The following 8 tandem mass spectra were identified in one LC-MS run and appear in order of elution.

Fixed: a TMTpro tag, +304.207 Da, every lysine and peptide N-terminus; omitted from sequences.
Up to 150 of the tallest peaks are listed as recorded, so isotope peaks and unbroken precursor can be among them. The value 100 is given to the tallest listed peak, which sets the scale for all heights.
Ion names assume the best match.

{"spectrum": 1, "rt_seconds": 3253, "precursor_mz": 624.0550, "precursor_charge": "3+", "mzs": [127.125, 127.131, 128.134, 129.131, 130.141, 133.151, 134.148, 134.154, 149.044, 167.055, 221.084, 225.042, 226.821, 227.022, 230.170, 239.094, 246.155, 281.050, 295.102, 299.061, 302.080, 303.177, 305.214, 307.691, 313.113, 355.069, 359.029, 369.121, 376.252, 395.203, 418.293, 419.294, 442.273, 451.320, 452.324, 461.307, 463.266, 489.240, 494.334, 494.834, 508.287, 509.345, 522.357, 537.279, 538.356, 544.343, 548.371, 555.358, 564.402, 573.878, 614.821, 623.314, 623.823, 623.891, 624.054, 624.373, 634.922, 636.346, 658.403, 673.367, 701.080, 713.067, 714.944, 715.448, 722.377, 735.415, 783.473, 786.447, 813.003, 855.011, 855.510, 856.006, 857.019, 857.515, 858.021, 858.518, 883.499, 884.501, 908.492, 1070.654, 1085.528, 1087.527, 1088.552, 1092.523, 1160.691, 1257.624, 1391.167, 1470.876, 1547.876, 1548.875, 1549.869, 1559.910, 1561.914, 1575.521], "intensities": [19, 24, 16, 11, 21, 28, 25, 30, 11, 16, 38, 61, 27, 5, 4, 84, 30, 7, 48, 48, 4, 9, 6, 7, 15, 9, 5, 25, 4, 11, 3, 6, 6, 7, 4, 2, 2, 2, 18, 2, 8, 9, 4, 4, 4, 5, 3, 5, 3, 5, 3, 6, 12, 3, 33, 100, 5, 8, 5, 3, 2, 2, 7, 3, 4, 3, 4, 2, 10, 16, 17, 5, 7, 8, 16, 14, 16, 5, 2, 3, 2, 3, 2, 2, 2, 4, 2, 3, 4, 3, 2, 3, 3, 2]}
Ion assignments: 127.125 -> reporter | 127.131 -> reporter | 128.134 -> reporter | 129.131 -> reporter | 130.141 -> reporter | 133.151 -> reporter | 134.148 -> reporter | 134.154 -> reporter | 246.155 -> y2 | 305.214 -> cleaved tag | 442.273 -> b1 | 489.240 -> y5 | 494.334 -> b3++ | 494.834 -> b3++ isotope | 555.358 -> b2 | 624.054 -> parent+++ | 634.922 -> b6++ | 658.403 -> y10++ | 673.367 -> y7 | 714.944 -> y11++ | 715.448 -> y11++ isotope | 786.447 -> y8 | 813.003 -> b10++ | 883.499 -> y9 | 884.501 -> y9 isotope
Matches:
1. HLKPIALAGDAR: 0.99
Modified residues: only the fixed ones; Molecular formula: C72[13C]14H146N20[15N]4O21; Monoisotopic mass: 1869.1445 Da; Error: -0.7 ppm; Intensity explained: 30%

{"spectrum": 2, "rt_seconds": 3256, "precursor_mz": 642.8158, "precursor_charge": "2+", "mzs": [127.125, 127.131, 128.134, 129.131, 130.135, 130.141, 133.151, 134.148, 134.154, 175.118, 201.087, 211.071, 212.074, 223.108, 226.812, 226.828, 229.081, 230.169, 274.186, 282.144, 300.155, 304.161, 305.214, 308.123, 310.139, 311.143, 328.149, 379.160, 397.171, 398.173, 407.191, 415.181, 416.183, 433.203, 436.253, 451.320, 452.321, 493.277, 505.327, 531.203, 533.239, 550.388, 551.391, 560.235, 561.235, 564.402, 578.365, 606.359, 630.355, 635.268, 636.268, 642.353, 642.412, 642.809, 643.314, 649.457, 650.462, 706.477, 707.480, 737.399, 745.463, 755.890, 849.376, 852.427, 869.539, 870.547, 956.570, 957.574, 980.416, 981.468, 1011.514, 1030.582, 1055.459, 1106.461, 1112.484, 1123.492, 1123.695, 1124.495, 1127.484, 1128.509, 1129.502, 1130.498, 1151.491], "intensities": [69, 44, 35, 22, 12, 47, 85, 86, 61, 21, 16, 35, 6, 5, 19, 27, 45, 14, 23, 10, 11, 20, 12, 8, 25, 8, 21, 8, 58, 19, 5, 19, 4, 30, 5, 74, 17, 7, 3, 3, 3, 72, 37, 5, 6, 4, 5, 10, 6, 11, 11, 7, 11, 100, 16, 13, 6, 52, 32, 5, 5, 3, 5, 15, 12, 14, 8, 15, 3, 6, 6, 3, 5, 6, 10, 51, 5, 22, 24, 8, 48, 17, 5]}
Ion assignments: 127.125 -> reporter | 127.131 -> reporter | 128.134 -> reporter | 129.131 -> reporter | 130.135 -> reporter | 130.141 -> reporter | 133.151 -> reporter | 134.148 -> reporter | 134.154 -> reporter | 175.118 -> y1 | 304.161 -> y2 | 305.214 -> cleaved tag | 433.203 -> y3 | 436.253 -> b1 | 493.277 -> b2 | 531.203 -> y4-NH3 | 578.365 -> a3 | 606.359 -> b3 | 737.399 -> b4 | 849.376 -> y7 | 852.427 -> b5 | 981.468 -> b6
Matches:
1. MGIMDEER: 0.90
Modified residues: only the fixed ones; Molecular formula: C46[13C]7H90N12[15N]2O18S2; Monoisotopic mass: 1283.6174 Da; Error: -0.3 ppm; Intensity explained: 35%

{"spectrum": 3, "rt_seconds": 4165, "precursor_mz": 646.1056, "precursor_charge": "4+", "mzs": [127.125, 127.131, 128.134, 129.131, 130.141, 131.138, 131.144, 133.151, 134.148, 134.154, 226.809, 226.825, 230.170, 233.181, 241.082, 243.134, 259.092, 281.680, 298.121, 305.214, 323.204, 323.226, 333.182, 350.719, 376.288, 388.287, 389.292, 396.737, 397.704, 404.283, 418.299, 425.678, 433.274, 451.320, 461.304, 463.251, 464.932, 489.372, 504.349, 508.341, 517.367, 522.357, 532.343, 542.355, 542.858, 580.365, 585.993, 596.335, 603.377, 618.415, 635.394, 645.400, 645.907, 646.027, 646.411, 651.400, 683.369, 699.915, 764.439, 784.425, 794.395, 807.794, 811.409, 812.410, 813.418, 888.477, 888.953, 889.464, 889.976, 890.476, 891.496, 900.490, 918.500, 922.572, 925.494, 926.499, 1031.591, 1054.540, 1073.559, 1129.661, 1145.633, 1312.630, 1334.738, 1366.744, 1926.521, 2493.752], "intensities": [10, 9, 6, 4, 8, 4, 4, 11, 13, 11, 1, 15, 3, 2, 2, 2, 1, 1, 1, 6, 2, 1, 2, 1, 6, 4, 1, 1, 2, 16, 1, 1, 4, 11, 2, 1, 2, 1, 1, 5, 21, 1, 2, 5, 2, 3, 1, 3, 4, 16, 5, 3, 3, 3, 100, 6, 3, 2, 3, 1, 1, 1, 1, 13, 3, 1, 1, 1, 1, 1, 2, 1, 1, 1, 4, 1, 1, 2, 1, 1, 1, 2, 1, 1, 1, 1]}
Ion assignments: 127.125 -> reporter | 127.131 -> reporter | 128.134 -> reporter | 129.131 -> reporter | 130.141 -> reporter | 131.138 -> reporter | 131.144 -> reporter | 133.151 -> reporter | 134.148 -> reporter | 134.154 -> reporter | 281.680 -> y2-H2O++ | 305.214 -> cleaved tag | 433.274 -> b1 | 451.320 -> y1 | 542.355 -> y4++ | 542.858 -> y4++ isotope | 580.365 -> y2 | 596.335 -> b2 | 635.394 -> y5++ | 651.400 -> y3 | 683.369 -> b3 | 699.915 -> y6++ | 764.439 -> y7++ | 794.395 -> b4-H2O | 812.410 -> b4 | 813.418 -> b4 isotope | 925.494 -> b5 | 926.499 -> b5 isotope | 1054.540 -> b6 | 1312.630 -> b8
Matches:
1. QYSELEEEWKAEK: 0.99
Modified residues: only the fixed ones; Molecular formula: C98[13C]21H184N20[15N]6O36; Monoisotopic mass: 2580.3893 Da; Error: +1.5 ppm; Intensity explained: 39%
Probable second peptide in the scan: LNAPMSLNFHGK (3+), giving 508.341 -> y2 | 532.343 -> b2 | 603.377 -> b3 | 645.400 -> y3 | 918.500 -> b6 | 1031.591 -> b7 | 1145.633 -> b8

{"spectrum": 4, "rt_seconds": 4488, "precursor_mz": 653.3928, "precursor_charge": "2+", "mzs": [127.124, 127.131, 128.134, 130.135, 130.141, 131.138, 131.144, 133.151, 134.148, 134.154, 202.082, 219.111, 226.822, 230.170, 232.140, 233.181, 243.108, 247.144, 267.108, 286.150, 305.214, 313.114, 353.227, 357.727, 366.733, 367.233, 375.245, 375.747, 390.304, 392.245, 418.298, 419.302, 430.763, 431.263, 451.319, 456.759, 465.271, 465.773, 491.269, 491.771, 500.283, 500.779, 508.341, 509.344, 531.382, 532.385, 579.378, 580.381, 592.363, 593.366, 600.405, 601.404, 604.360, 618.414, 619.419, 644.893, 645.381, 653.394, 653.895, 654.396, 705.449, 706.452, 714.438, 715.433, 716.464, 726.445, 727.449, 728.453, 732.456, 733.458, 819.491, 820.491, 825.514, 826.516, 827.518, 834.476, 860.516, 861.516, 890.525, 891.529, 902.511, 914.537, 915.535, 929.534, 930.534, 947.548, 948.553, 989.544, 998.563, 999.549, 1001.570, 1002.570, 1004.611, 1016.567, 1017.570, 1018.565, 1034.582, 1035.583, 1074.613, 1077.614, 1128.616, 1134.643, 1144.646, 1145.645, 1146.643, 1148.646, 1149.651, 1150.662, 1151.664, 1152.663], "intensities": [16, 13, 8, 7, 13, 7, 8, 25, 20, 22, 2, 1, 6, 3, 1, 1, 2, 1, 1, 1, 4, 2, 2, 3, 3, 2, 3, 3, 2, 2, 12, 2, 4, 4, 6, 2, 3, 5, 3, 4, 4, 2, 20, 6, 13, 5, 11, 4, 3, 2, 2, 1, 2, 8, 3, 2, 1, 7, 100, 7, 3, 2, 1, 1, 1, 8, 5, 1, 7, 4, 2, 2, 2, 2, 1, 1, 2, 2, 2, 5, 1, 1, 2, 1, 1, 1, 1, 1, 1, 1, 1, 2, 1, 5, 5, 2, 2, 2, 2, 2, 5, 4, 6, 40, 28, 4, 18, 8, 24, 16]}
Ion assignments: 127.124 -> reporter | 127.131 -> reporter | 128.134 -> reporter | 130.135 -> reporter | 130.141 -> reporter | 131.138 -> reporter | 131.144 -> reporter | 133.151 -> reporter | 134.148 -> reporter | 134.154 -> reporter | 232.140 -> y2 | 286.150 -> y3-NH3 | 305.214 -> cleaved tag | 392.245 -> b1 | 592.363 -> b3 | 593.366 -> b3 isotope | 653.394 -> parent++ | 705.449 -> b4 | 706.452 -> b4 isotope | 819.491 -> b5 | 890.525 -> b6 | 914.537 -> y9
Matches:
1. SSLLNALAGR: 0.90
Modified residues: only the fixed ones; Molecular formula: C50[13C]7H101N15[15N]2O17; Monoisotopic mass: 1304.7737 Da; Error: -2.0 ppm; Intensity explained: 25%
Probable second peptide in the scan: ILSNQSSVVFAGK (3+), giving 451.319 -> y1 | 508.341 -> y2 | 531.382 -> b2 | 579.378 -> y3 | 618.414 -> b3 | 726.445 -> y4 | 732.456 -> b4 | 825.514 -> y5 | 860.516 -> b5 | 947.548 -> b6 | 1034.582 -> b7

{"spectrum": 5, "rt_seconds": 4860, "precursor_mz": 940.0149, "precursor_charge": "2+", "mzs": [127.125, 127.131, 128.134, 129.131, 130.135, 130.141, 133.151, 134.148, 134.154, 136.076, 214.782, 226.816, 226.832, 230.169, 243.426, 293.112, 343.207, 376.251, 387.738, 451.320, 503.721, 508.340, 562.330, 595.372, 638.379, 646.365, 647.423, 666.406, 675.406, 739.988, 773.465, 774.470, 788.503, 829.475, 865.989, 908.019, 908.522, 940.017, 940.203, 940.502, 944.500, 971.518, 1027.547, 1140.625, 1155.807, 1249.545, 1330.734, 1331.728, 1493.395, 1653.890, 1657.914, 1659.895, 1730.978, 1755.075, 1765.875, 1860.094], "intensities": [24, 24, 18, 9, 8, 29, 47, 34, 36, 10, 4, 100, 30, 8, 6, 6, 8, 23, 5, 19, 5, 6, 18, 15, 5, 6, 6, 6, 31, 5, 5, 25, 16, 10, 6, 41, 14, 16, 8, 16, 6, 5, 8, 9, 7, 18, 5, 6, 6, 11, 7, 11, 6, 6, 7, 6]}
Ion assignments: 127.125 -> reporter | 127.131 -> reporter | 128.134 -> reporter | 129.131 -> reporter | 130.135 -> reporter | 130.141 -> reporter | 133.151 -> reporter | 134.148 -> reporter | 134.154 -> reporter | 136.076 -> Imm-Y | 376.251 -> b1 | 451.320 -> y1 | 508.340 -> y2 | 562.330 -> b2 | 595.372 -> y3 | 647.423 -> a3 | 666.406 -> y4 | 788.503 -> b4 | 829.475 -> y5 | 908.019 -> parent-CH4SO++ | 908.522 -> parent-CH4SO++ isotope | 940.017 -> parent++ | 944.500 -> y6 | 1140.625 -> y8-CH4SO
Matches:
1. AWILM(ox)DYASGK: 0.99
Modified residues: oxidation on M5; Molecular formula: C74[13C]14H137N15[15N]4O23S; Monoisotopic mass: 1878.0207 Da; Error: -2.9 ppm; Intensity explained: 54%

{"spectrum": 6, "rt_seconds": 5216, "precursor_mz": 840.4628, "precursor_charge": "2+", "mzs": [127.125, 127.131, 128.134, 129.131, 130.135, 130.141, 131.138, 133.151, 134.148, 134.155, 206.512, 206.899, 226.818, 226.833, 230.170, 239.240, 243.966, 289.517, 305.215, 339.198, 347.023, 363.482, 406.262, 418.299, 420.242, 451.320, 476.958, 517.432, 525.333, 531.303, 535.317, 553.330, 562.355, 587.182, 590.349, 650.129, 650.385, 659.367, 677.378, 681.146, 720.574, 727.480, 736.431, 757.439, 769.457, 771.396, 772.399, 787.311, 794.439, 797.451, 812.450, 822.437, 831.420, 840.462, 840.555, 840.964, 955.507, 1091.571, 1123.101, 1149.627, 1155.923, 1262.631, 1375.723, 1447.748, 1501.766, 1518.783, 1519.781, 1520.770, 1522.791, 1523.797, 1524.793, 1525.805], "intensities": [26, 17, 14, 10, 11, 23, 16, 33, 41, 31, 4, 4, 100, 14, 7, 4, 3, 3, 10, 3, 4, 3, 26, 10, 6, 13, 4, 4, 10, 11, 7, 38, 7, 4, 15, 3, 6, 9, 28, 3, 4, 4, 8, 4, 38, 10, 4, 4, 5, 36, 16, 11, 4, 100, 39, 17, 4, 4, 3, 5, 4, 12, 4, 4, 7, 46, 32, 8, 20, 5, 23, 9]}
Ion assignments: 127.125 -> reporter | 127.131 -> reporter | 128.134 -> reporter | 129.131 -> reporter | 130.135 -> reporter | 130.141 -> reporter | 131.138 -> reporter | 133.151 -> reporter | 134.148 -> reporter | 134.155 -> reporter | 305.215 -> cleaved tag | 418.299 -> b1 | 531.303 -> y4 | 736.431 -> b4 | 831.420 -> y7 | 840.462 -> parent++ | 840.964 -> parent++ isotope | 1091.571 -> y9 | 1149.627 -> b8 | 1262.631 -> y11
Matches:
1. LGNFINGELWGR: 0.90
Modified residues: only the fixed ones; Molecular formula: C71[13C]7H119N19[15N]2O20; Monoisotopic mass: 1678.9116 Da; Error: -0.3 ppm; Intensity explained: 37%

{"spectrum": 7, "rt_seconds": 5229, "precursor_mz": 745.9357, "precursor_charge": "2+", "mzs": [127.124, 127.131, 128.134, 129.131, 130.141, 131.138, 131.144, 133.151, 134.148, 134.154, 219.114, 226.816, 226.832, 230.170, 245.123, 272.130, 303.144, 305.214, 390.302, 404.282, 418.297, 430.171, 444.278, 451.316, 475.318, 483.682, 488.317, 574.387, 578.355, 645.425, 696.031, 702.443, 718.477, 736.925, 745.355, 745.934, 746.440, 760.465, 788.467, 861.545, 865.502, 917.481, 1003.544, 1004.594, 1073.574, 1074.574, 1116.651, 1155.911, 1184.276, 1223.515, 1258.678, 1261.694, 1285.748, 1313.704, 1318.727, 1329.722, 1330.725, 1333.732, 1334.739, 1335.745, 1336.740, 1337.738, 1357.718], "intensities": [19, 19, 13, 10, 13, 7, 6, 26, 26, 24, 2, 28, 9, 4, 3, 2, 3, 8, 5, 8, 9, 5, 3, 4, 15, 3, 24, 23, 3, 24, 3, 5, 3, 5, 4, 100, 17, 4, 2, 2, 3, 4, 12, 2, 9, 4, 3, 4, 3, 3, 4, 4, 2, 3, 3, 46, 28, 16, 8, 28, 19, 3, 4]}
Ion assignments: 127.124 -> reporter | 127.131 -> reporter | 128.134 -> reporter | 129.131 -> reporter | 130.141 -> reporter | 131.138 -> reporter | 131.144 -> reporter | 133.151 -> reporter | 134.148 -> reporter | 134.154 -> reporter | 245.123 -> y2-NH3 | 305.214 -> cleaved tag | 390.302 -> a1 | 418.297 -> b1 | 430.171 -> int. WQD | 475.318 -> b2 | 488.317 -> y4 | 574.387 -> b3 | 736.925 -> parent-H2O++ | 745.934 -> parent++ | 746.440 -> parent++ isotope | 760.465 -> b4 | 917.481 -> y7 | 1003.544 -> b6 | 1073.574 -> y9 | 1074.574 -> y9 isotope
Matches:
1. LGVWQDILSR: 0.99
Modified residues: only the fixed ones; Molecular formula: C62[13C]7H112N16[15N]2O18; Monoisotopic mass: 1489.8578 Da; Error: -0.6 ppm; Intensity explained: 58%

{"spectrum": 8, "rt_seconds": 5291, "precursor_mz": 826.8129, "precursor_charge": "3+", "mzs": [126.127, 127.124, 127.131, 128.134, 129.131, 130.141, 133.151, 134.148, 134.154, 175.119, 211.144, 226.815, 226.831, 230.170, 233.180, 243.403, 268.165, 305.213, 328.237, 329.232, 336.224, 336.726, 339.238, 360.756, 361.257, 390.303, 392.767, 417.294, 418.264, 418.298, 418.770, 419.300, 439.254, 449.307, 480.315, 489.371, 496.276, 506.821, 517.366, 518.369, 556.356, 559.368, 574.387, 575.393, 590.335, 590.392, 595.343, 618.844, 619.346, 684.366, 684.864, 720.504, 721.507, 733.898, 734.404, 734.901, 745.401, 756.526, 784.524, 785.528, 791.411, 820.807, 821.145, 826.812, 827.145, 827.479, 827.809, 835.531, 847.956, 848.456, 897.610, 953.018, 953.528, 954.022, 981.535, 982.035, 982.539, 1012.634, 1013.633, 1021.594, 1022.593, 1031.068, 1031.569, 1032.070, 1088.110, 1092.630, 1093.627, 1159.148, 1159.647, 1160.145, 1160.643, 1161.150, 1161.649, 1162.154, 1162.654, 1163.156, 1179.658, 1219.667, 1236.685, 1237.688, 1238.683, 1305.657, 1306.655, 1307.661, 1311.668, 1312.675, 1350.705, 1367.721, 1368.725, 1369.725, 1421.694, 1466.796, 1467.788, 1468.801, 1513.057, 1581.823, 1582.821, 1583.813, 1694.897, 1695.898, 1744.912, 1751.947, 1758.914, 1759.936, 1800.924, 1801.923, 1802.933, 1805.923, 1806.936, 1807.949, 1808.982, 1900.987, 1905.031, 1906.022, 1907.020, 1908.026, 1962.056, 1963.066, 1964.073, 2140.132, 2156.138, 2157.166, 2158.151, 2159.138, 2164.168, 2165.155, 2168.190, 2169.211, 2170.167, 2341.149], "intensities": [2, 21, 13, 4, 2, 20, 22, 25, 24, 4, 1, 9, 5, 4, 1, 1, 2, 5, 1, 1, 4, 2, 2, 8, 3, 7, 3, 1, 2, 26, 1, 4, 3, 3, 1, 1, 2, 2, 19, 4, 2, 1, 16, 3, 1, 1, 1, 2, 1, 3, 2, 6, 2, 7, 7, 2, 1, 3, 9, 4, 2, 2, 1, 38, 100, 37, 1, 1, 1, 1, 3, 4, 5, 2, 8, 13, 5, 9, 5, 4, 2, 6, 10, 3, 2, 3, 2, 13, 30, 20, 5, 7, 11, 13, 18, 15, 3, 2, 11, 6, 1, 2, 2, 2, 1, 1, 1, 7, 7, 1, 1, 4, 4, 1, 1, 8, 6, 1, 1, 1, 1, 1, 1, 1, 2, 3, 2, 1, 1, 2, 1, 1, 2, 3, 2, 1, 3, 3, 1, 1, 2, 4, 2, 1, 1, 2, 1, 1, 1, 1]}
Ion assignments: 126.127 -> reporter | 127.124 -> reporter | 127.131 -> reporter | 128.134 -> reporter | 129.131 -> reporter | 130.141 -> reporter | 133.151 -> reporter | 134.148 -> reporter | 134.154 -> reporter | 175.119 -> y1 | 211.144 -> int. PL | 268.165 -> int. GPL | 305.213 -> cleaved tag | 360.756 -> y3++ | 361.257 -> y3++ isotope | 390.303 -> a1 | 418.264 -> y4++ | 418.298 -> b1 | 419.300 -> b1 isotope | 439.254 -> int. PLID | 489.371 -> a2 | 517.366 -> b2 | 518.369 -> b2 isotope | 574.387 -> b3 | 575.393 -> b3 isotope | 590.335 -> y8++ | 590.392 -> y2-NH3 | 618.844 -> y9++ | 619.346 -> y9++ isotope | 684.366 -> y10++ | 684.864 -> y10++ isotope | 720.504 -> y3 | 721.507 -> y3 isotope | 733.898 -> y11++ | 734.404 -> y11++ isotope | 734.901 -> y11++ 2nd isotope | 756.526 -> a5 | 784.524 -> b5 | 785.528 -> b5 isotope | 791.411 -> y12++ | 820.807 -> parent-H2O+++ | 821.145 -> parent-H2O+++ isotope | 826.812 -> parent+++ | 827.145 -> parent+++ isotope | 827.479 -> parent+++ 2nd isotope | 827.809 -> parent+++ 3rd isotope | 835.531 -> y4 | 847.956 -> y13++ | 848.456 -> y13++ isotope | 897.610 -> b6 | 953.018 -> y15++ | 953.528 -> y15++ isotope | 954.022 -> y15++ 2nd isotope | 981.535 -> y16++ | 982.035 -> y16++ isotope | 982.539 -> y16++ 2nd isotope | 1012.634 -> b7 | 1013.633 -> b7 isotope | 1021.594 -> y6 | 1022.593 -> y6 isotope | 1031.068 -> y17++ | 1031.569 -> y17++ isotope | 1032.070 -> y17++ 2nd isotope | 1092.630 -> y7 | 1093.627 -> y7 isotope | 1179.658 -> y8 | 1219.667 -> y9-NH3 | 1236.685 -> y9 | 1237.688 -> y9 isotope | 1238.683 -> y9 2nd isotope | 1350.705 -> y10-NH3 | 1367.721 -> y10 | 1368.725 -> y10 isotope | 1369.725 -> y10 2nd isotope | 1466.796 -> y11 | 1467.788 -> y11 isotope | 1468.801 -> y11 2nd isotope | 1581.823 -> y12 | 1582.821 -> y12 isotope | 1583.813 -> y12 2nd isotope | 1694.897 -> y13 | 1695.898 -> y13 isotope | 1758.914 -> b15 | 1905.031 -> y15 | 1906.022 -> y15 isotope | 1907.020 -> y15 2nd isotope | 1908.026 -> y15 3rd isotope | 1962.056 -> y16 | 1963.066 -> y16 isotope | 1964.073 -> y16 2nd isotope
Matches:
1. LVGPLIDVMGSAGEDLKR: 0.99
Modified residues: only the fixed ones; Molecular formula: C97[13C]14H190N24[15N]4O32S; Monoisotopic mass: 2477.4173 Da; Error: -0.2 ppm; Intensity explained: 74%

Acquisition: Proteins were digested with trypsin. Note that the instrument was Orbitrap Fusion Lumos.